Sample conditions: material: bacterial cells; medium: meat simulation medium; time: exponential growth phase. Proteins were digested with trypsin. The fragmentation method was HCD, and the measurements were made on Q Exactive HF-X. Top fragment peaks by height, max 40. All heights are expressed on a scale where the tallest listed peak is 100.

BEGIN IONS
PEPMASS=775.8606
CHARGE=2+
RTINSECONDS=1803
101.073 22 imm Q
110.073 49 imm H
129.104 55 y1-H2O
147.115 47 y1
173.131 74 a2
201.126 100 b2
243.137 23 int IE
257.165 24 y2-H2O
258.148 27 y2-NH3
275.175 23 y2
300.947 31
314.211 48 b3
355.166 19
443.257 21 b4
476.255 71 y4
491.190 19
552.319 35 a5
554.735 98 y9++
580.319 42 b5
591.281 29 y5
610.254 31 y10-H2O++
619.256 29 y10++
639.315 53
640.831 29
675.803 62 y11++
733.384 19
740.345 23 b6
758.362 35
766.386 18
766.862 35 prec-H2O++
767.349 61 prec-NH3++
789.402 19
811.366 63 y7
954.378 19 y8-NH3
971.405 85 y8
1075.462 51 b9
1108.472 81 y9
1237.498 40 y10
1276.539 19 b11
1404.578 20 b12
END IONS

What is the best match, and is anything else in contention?
SLIEHC[Carbamidomethyl]GYDSNQK (prob. 0.99)

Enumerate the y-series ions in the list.
y1, y2, y4, y5, y7, y8, y9, y10 and y11.

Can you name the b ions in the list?
b2, b3, b4, b5, b6, b9, b11 and b12.

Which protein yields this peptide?
N-acetylmuramoyl-L-alanine amidase (CNY62_01425, A0A1D2L711, Brochothrix thermosphacta), residues 143 to 155.